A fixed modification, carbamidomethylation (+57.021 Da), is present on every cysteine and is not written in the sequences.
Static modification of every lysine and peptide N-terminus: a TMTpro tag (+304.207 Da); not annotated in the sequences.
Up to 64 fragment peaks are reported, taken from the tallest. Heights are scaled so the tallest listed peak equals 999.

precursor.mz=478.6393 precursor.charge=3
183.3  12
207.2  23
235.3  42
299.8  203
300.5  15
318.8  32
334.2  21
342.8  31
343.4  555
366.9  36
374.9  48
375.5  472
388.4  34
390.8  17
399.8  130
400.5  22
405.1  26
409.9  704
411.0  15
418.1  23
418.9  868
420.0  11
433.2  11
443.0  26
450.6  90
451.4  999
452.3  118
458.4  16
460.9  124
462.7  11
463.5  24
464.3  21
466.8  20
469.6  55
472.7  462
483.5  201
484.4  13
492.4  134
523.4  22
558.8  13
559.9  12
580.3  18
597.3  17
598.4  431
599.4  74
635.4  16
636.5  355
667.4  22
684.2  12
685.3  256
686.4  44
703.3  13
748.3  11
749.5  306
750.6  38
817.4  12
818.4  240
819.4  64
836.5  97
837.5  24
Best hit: AFIISFK
ID confidence: very high, 98%
Modifications: only the fixed ones
Theoretical neutral mass: 1432.8939 Da
Precursor error: +1.5 ppm
Intensity explained: 88%
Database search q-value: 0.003
Protein: Phosphopantothenate--cysteine ligase (PPCS, Q9HAB8)
Position in protein: 225-231
Precursor neutral mass: 1432.896 Da
Residues the ladder does not order: A1-F2
Explained peaks:
183.3  12 <none>
207.2  23 <none>
235.3  42 <none>
299.8  203 <y2²⁺>
300.5  15 <none>
318.8  32 <none>
334.2  21 <none>
342.8  31 <none>
343.4  555 <y3²⁺>
366.9  36 <none>
374.9  48 <none>
375.5  472 <b4²⁺>
388.4  34 <none>
390.8  17 <none>
399.8  130 <y4²⁺>
400.5  22 <none>
405.1  26 <none>
409.9  704 <b5-H2O²⁺>
411.0  15 <none>
418.1  23 <none>
418.9  868 <b5²⁺>
420.0  11 <none>
433.2  11 <none>
443.0  26 <none>
450.6  90 <none>
451.4  999 <y1>
452.3  118 <y1 isotope>
458.4  16 <none>
460.9  124 <none>
462.7  11 <none>
463.5  24 <none>
464.3  21 <none>
466.8  20 <none>
469.6  55 <none>
472.7  462 <precursor-H2O³⁺>
483.5  201 <b6-H2O²⁺>
484.4  13 <none>
492.4  134 <b6²⁺>
523.4  22 <b2>
558.8  13 <none>
559.9  12 <none>
580.3  18 <none>
597.3  17 <none>
598.4  431 <y2>
599.4  74 <y2 isotope>
635.4  16 <none>
636.5  355 <b3>
667.4  22 <y3-H2O>
684.2  12 <none>
685.3  256 <y3>
686.4  44 <y3 isotope>
703.3  13 <none>
748.3  11 <none>
749.5  306 <b4>
750.6  38 <b4 isotope>
817.4  12 <none>
818.4  240 <b5-H2O>
819.4  64 <b5-H2O isotope>
836.5  97 <b5>
837.5  24 <b5 isotope>

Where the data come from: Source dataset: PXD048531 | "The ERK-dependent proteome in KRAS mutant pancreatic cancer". Derived from Homo sapiens. The protein sample was treated with trypsin for digestion. How were the spectra acquired? On Orbitrap Fusion Lumos, using CID. Fragments were measured at unit resolution, so match them within 0.5 m/z.